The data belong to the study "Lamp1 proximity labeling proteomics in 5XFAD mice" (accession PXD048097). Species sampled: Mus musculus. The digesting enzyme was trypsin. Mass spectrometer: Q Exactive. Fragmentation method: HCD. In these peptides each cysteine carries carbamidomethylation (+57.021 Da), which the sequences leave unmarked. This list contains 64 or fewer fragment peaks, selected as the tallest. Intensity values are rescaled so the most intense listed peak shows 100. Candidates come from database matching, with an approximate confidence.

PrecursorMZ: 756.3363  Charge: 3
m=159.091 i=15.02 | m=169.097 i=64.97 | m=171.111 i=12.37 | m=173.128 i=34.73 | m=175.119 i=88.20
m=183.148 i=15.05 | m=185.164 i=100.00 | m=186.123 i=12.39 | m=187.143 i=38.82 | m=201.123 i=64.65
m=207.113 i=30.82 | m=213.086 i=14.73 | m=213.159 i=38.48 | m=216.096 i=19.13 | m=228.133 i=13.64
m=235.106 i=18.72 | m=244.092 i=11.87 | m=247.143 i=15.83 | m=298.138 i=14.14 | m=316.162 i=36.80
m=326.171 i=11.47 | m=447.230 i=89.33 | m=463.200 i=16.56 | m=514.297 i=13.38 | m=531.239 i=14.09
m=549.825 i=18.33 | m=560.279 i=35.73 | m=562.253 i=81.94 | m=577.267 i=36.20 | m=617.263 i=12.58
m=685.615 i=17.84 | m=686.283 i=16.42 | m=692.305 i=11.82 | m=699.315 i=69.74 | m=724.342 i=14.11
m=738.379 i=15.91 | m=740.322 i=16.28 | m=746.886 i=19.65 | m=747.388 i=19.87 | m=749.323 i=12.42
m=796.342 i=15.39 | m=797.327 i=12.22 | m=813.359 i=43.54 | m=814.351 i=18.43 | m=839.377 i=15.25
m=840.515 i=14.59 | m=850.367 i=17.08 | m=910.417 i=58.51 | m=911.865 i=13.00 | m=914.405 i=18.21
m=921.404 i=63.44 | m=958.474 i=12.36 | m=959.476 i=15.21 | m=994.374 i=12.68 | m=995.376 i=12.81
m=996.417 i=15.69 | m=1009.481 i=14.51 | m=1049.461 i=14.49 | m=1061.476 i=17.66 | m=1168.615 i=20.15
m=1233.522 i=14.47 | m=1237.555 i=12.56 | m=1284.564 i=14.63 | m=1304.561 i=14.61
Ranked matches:
- VIPAFM[Oxidation]CQAGDFTNHN[Deamidated]GTGGR | 98%
Monoisotopic mass: 2265.9895 Da
Matched intensity: 42%
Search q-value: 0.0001
Organism: Mus musculus
Order not fixed by the main ion series: V1-I2, P3-Q8, G10-D11, G17-G20
Annotation:
| m/z | ion |
|---|---|
| 175.119 | y1 |
| 185.164 | a2 |
| 213.159 | b2 |
| 216.096 | internal-GTG |
| 244.092 | internal-AGD |
| 316.162 | internal-PAF |
| 447.230 | y5 |
| 463.200 | internal-PAFM[Oxidation] |
| 531.239 | y10 2+ |
| 562.253 | y6 |
| 617.263 | y12 2+ |
| 685.615 | y19 3+ |
| 699.315 | y7 |
| 813.359 | y8 |
| 914.405 | y9 |
| 1061.476 | y10 |
| 1233.522 | y12 |
| 1304.561 | y13 |